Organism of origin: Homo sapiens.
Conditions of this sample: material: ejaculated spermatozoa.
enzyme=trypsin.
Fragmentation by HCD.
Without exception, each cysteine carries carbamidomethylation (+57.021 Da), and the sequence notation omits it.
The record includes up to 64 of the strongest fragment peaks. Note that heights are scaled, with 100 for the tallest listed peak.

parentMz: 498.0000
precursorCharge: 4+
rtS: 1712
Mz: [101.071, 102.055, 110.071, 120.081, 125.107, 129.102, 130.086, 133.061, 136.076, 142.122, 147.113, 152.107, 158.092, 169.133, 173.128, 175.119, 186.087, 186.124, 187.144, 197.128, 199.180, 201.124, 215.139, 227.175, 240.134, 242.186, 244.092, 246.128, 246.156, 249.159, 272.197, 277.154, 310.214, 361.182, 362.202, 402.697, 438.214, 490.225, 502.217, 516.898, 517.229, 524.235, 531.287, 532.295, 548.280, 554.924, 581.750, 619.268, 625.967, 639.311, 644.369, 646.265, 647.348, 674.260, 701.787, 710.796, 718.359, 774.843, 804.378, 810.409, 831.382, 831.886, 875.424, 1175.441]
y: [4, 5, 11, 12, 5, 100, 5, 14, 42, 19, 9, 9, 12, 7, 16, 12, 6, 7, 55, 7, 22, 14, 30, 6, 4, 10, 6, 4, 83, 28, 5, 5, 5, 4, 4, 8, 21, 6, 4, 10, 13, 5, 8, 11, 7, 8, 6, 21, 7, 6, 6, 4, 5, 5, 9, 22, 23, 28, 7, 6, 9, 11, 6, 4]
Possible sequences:
  LTILKEEDGDAGKEEDAR: confident
Formula: C82H137N23O34; Error: +0.5 ppm; Share of listed intensity explained: 53%; Bonds covered: 15 of 17; Source protein: Succinyl-CoA:3-ketoacid coenzyme A transferase 2, mitochondrial (OXCT2, Q9BYC2); Neutral mass: 1987.971 Da; Order taken from the database: G9-D10, G12-K13
Labelled peaks: 175.12 y1 +R, 246.16 y2 +A, 361.18 y3 +D, 490.23 y4 +E, 619.27 y5 +E, 804.38 y7 +GK, 402.70 y7^2+, 875.42 y8 +A, 438.21 y8^2+, 524.24 y10^2+ +GD, 581.75 y11^2+ +D, 646.27 y12^2+ +E, 710.80 y13^2+ +E, 774.84 y14^2+ +K, 516.90 y14^3+, 831.38 y15^2+ +L, 625.97 y17^3+ +TI, 215.14 b2 +LT, 158.09 y1-17, 701.79 y13-18^2+, 197.13 b2-18, 310.21 b3-18, 187.14 a2, 186.12 int. GK, 199.18 int. IL-28, 227.18 int. IL, 242.19 int. LK, 244.09 int. GDA, 502.22 int. KEED, 102.06 immonium E, 517.23 y14^3+ iso1, 831.89 y15^2+ iso1